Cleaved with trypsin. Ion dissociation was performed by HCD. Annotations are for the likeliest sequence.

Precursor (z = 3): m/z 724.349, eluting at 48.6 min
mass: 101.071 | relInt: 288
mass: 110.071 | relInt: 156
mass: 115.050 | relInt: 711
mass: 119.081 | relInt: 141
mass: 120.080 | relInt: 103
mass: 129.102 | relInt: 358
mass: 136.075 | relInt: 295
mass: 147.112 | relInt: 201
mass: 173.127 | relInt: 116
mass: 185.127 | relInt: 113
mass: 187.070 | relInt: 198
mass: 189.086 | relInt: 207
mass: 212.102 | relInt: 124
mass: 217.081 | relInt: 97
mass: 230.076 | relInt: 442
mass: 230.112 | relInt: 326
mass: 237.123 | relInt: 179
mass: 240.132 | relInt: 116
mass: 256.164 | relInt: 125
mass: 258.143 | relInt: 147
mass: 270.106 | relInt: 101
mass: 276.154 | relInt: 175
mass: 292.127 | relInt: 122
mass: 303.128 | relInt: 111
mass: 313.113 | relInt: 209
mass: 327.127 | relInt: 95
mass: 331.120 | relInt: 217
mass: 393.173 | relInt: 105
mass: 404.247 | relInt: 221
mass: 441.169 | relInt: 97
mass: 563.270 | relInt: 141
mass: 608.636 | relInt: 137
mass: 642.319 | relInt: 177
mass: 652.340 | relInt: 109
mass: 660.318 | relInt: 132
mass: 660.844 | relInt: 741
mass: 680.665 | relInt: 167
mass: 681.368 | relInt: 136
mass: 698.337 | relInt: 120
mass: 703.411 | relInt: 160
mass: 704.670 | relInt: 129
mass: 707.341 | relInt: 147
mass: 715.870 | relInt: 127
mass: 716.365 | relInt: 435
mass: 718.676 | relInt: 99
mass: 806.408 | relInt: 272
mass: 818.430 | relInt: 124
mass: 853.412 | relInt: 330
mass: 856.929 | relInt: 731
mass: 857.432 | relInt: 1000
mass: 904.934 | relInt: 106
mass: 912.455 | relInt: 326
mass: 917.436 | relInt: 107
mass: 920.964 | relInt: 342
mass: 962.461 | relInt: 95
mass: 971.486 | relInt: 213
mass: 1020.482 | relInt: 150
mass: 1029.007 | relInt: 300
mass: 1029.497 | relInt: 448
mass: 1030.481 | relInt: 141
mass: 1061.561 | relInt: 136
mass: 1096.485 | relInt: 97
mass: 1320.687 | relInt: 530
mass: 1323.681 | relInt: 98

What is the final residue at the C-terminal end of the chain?
Lysine [K].

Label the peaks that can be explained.
y1 +K 147.112
y2 +E 276.154
y3 +K 404.247
y5 +WI 703.411
y6 +D 818.430
y10 1320.687
y10++ 660.844
y12++ +YQ 806.408
y13++ +T 856.929
y14++ +Q 920.964
y15++ +T 971.486
y16++ +D 1029.007
b1 +[+43.0058]-A 115.050
b2 +D 230.076
b3 +T 331.120
y1-H2O 129.102
y2-H2O 258.143
y10-NH3++ 652.340
y11-H2O++ 715.870
y11-NH3++ 716.365
y14-NH3++ 912.455
y16-NH3++ 1020.482
b3-H2O 313.113
b4-H2O 441.169
a3 303.128
p-NH3+++ 718.676
int(DT-CO) 189.086
int(TQ-H2O) 212.102
int(DT) 217.081
int(TQ) 230.112
int(YQ) 292.127
int(QTY) 393.173
imm(Q) 101.071
imm(Y) 136.075
y13++ M+1 857.432

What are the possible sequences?
1) [+43.0058]-ADTQTYQPYNKDWIKEK - very strong

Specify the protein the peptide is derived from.
Enhancer of rudimentary homolog (ERH, P84090), residues 74 to 90.

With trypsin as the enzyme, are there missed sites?
Cleavage was missed after K11 and K15, for a total of 2.

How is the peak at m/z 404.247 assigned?
m/z: 404.247 | Ion: y3 | Description: the last 3 residues (KEK), charge 1+